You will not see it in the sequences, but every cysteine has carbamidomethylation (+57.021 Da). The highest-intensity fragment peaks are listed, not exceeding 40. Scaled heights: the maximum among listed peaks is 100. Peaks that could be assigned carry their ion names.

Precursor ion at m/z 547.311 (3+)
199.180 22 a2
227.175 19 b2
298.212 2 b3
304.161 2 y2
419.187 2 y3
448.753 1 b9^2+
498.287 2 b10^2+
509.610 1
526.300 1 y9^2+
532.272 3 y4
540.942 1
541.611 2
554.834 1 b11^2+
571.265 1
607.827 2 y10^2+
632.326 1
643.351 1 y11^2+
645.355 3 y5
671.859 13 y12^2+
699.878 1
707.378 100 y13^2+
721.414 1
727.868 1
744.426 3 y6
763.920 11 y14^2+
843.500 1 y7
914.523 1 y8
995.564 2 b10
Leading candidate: LLAGAYHAVVLLDER (99%)
PTMs: none | Monoisotopic mass: 1638.9093 Da | Share of listed intensity explained: 95% | Cleavages seen: 13 of 14 | Neutral mass: 1638.911 Da

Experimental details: Sample details: run type: standard. Peptide fragmentation: HCD. Source: synthetic peptides.